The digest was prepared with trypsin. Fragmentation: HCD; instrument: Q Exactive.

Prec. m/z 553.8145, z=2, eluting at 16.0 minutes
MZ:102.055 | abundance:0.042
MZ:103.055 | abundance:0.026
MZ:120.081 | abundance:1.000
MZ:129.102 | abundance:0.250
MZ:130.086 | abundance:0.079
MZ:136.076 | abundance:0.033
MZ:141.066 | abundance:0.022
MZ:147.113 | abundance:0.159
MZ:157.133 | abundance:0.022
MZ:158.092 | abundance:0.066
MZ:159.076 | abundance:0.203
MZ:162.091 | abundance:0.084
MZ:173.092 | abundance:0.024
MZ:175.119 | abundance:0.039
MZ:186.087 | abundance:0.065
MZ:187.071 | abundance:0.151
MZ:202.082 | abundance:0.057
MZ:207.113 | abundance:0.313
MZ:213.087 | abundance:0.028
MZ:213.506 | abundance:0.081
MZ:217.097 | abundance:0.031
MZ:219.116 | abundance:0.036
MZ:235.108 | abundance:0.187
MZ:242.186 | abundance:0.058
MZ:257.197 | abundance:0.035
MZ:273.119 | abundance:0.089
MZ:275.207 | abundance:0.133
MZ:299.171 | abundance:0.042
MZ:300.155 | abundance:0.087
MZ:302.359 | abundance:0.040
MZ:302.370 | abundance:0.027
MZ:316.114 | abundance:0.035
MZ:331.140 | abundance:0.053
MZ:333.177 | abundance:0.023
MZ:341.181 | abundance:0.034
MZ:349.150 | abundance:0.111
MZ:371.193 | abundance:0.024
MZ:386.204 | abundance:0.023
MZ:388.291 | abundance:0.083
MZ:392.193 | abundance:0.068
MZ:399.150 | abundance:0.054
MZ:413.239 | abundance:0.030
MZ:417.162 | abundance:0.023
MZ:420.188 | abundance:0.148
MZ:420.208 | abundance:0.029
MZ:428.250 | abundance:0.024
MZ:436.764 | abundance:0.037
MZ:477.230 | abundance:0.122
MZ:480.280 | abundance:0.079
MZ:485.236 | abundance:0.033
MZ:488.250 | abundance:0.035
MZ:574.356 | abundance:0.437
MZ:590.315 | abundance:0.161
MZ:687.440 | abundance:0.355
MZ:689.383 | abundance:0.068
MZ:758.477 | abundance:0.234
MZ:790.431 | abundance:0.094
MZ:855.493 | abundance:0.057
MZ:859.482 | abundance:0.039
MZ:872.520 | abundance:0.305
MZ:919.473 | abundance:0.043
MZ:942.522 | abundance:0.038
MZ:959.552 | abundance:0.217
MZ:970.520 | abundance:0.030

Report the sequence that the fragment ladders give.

The precursor is at m/z 553.8145, its charge is 2+, and its neutral mass is 1105.614 Da.

y ladder, read from the C-terminal end, beginning with water plus a proton (19.018):
y1 147.113: +128.095 = K
y2 275.207: +128.094 = K
y3 388.291: +113.084 = L/I
y 574.356: +186.065 = possibly W, or A + D, or E + G
y 687.440: +113.084 = L/I
y 758.477: +71.037 = A
y 872.520: +114.043 = N
y 959.552: +87.032 = S
Difference between MH+ and the last y ion: 147.07 = F

b series, read from the N-terminus, beginning at a proton (1.007):
b2 235.108: +234.101 = possibly A + Y, or F + S, or H + P
b3 349.150: +114.042 = N
b4 420.188: +71.038 = A

These singly charged ions give only part of the sequence: FSNAL[186.065]LKK. Each L may be isoleucine.

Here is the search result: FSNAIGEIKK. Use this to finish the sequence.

GE weighs 186.064, for the gap of 186.065.
The whole peptide comes to 1105.613 Da, against 1105.614 measured.

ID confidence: 99%
Matched peaks: 102.055 [immonium E], 120.081 [immonium F], 129.102 [y1-H2O], 130.086 [y1-NH3], 147.113 [y1], 158.092 [internal NA-CO], 159.076 [internal GE-CO], 186.087 [internal NA], 187.071 [internal GE], 202.082 [internal SN], 207.113 [a2], 217.097 [b2-H2O], 235.108 [b2], 242.186 [internal IK], 257.197 [y2-H2O], 273.119 [internal SNA], 275.207 [y2], 299.171 [internal NAI], 300.155 [internal IGE], 331.140 [b3-H2O], 349.150 [b3], 371.193 [internal AIGE], 386.204 [internal SNAI], 388.291 [y3], 392.193 [a4], 413.239 [internal IGEI], 420.188 [b4], 428.250 [y8-NH3^2+], 436.764 [y8^2+], 480.280 [y9^2+], 574.356 [y5], 687.440 [y6], 758.477 [y7], 855.493 [y8-NH3], 872.520 [y8], 959.552 [y9]